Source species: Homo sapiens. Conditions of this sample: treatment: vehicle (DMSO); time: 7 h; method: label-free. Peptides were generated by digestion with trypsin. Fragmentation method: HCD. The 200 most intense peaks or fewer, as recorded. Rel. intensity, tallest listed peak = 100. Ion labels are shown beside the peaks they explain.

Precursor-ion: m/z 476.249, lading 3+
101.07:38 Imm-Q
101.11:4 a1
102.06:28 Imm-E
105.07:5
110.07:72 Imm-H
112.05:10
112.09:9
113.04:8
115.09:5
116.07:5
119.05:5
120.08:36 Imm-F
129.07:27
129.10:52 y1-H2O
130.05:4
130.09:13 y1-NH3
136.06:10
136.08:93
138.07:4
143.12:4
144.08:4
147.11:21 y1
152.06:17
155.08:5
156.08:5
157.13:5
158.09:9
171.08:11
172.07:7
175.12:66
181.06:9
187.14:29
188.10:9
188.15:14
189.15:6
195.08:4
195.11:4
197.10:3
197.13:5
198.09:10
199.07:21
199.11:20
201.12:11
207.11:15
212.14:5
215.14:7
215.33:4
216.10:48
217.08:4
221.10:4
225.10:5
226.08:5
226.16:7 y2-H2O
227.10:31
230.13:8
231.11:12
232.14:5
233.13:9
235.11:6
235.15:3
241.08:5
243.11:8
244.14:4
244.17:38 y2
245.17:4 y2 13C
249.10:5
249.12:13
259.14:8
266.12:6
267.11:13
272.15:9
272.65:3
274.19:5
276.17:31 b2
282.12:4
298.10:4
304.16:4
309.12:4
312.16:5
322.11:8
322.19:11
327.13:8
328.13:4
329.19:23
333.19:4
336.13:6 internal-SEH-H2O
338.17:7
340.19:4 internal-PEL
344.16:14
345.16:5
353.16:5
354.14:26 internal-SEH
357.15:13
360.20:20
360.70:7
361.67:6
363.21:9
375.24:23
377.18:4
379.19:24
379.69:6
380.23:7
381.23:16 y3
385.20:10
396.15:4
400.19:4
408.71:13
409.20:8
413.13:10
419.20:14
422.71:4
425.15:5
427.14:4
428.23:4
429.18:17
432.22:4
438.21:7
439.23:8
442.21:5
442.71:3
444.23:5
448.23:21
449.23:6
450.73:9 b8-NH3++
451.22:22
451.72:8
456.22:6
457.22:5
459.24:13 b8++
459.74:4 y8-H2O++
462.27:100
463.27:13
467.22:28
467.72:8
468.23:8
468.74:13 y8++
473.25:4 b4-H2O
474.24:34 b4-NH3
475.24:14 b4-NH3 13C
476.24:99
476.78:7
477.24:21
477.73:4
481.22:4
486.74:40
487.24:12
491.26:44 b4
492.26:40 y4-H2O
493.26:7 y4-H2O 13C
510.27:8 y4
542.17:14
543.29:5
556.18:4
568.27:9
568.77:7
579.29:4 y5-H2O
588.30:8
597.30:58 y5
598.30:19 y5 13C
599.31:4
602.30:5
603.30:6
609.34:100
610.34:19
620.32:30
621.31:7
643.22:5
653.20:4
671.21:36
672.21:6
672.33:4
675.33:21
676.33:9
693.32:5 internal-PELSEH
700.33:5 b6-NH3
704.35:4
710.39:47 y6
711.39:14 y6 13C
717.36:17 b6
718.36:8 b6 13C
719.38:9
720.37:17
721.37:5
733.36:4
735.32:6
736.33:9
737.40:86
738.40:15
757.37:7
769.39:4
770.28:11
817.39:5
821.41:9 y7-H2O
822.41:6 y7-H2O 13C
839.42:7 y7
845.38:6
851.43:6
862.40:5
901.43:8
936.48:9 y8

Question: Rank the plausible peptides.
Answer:
  KFSQPELSEHPK (99%)
Another precursor seems to contribute: DC(cam)HEEVYAGSHQYPGR/4 at m/z 476.95, with 175.12 (y1), 232.14 (y2), 329.19 (y3), 413.13 (b3), 542.17 (b4), 620.32 (y5), 671.21 (b5), 757.37 (y6), 770.28 (b6), 901.43 (y8)